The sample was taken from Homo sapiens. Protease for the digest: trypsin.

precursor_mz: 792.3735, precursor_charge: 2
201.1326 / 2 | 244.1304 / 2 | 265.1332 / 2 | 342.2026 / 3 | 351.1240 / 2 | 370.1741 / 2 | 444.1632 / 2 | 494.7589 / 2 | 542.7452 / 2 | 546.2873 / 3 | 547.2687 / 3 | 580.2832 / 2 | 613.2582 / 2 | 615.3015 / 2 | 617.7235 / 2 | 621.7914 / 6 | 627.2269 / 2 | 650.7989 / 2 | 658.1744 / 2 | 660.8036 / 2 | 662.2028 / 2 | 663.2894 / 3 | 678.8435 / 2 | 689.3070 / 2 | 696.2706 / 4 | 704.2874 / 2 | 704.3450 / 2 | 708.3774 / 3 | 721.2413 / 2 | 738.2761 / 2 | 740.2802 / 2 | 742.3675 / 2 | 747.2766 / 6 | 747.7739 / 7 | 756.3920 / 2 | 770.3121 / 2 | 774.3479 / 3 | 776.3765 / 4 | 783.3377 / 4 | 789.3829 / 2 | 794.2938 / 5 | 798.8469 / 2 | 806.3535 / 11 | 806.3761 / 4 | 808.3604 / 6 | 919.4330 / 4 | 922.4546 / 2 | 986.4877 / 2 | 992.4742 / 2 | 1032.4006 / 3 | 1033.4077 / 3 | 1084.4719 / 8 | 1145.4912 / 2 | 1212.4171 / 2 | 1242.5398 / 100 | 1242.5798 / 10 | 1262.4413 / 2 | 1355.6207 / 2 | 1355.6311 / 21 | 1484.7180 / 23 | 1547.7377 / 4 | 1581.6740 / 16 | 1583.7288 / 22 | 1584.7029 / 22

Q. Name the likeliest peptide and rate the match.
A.
#1 VELPLY[Phospho]NQPSDTK (almost certain)

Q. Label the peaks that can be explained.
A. 342.2026 b3, 547.2687 y5, 613.2582 y10-NH3^2, 696.2706 PLY[Phospho]NQ internal, 789.3829 y7, 1032.4006 y8, 1033.4077 y8 M+1, 1145.4912 y9, 1242.5398 y10, 1355.6207 y11, 1583.7288 prec